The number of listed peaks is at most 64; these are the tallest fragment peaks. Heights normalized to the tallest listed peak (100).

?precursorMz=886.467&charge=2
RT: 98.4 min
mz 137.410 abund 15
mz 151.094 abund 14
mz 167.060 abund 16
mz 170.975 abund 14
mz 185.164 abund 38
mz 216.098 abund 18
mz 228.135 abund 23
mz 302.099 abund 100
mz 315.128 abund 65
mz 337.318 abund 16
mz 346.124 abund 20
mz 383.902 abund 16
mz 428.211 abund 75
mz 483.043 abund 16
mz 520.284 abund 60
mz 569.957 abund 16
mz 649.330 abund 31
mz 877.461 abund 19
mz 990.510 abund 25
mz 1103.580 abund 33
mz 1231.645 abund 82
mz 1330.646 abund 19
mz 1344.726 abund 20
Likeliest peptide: QDALIQINNIEPFTR (0.99)
Modifications: none
Calculated monoisotopic mass: 1770.9264 Da
Intensity explained: 60%
Bonds covered: 7 of 14
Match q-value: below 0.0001
Protein: isochorismate synthase (BSQ49_00435, A0A3S6QLP7)
Organism: Liquorilactobacillus hordei
Observed mass: 1770.919 Da
Residues the ladder does not order: Q1-A3, N8-I10, P12-R15
Fragment assignments:
- 520.284: y4
- 649.330: y5
- 990.510: y8
- 1103.580: y9
- 1231.645: y10
- 1344.726: y11
- 315.128: b3
- 428.211: b4
- 216.098: a2
- 877.461: prec-H2O++
- 228.135: internal IN

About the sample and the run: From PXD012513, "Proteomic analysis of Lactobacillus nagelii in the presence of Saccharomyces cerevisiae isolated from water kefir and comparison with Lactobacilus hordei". Cultures TCA-precipitated, acetone washed, urea lysis with glass-bead disruption, DTT reduction, chloroacetamide alkylation, trypsin digestion, C18 desalting; nanoLC C18 120 min gradient on Q Exactive HF, data-dependent HCD, label-free. Sample details: organism: Liquorilactobacillus hordei; strain: TMW 1.1822; material: whole culture cells; treatment: none (single culture); time: 10 hour; medium: water kefir medium. Proteins were digested with trypsin. Instrument: Q Exactive HF (fragmentation by HCD).